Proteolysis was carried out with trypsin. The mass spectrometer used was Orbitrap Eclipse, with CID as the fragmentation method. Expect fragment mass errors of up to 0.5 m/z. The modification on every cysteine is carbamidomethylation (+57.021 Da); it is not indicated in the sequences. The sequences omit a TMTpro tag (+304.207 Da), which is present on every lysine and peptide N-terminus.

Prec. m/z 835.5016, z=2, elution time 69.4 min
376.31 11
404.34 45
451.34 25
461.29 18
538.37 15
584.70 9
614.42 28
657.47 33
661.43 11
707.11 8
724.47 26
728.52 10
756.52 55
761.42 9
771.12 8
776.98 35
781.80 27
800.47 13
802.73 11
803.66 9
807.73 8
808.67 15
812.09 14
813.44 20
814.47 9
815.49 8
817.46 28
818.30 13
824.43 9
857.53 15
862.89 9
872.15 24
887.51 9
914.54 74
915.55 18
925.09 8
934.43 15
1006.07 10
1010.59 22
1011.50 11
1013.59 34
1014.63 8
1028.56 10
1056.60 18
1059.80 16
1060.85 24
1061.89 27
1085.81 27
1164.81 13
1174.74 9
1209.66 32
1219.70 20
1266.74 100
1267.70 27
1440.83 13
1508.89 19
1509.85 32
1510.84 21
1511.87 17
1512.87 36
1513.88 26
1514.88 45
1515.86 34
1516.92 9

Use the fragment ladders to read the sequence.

For the precursor at m/z 835.5016 in charge state 2+, the neutral mass is 1668.989 Da.

y fragments, read from the C-terminus, starting with one water and one proton (19.018):
y1 451.34: +432.32 = K(+304.21)
y2 614.42: +163.08 = Y
y3 800.47: +186.05 = W
y4 857.53: +57.06 = G
y5 914.54: +57.01 = G
y6 1013.59: +99.05 = V
y8 1209.66: +196.07 = a gap consistent with P + V
y9 1266.74: +57.08 = G
Remaining mass between the last y ion and MH+: 403.26 = V with the terminal +304.21

b series, N-terminal residue first, counted from a proton (1.007):
b1 404.34: +403.33 = V with the terminal +304.21
b2 461.29: +56.95 = G
b4 657.47: +196.18 = a gap consistent with P + V
b5 756.52: +99.05 = V
b6 813.44: +56.92 = G
b8 1056.60: +243.16 = a gap consistent with D + Q, or E + N, or G + W, or R + S
b9 1219.70: +163.10 = Y
From the last b ion up to MH+ less water: 432.29 = K(+304.21)

What the steps support is VG<gap 196.18>VGGWYK; they leave the rest open.

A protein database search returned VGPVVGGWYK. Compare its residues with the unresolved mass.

196.18 Da is PV, whose residues add up to 196.121.
Total: 1668.985 Da calculated, 1668.989 Da from the precursor.

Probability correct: 99%
Fragment annotation:
1266.74: y9
914.54: y5
756.52: b5
404.34: b1
1013.59: y6
657.47: b4
1209.66: y8
614.42: y2
1267.70: y9 iso1
451.34: y1
1219.70: b9
813.44: b6
915.55: y5 iso1
1056.60: b8
461.29: b2
857.53: y4
800.47: y3
376.31: a1
728.52: a5
814.47: b6 iso1
1014.63: y6 iso1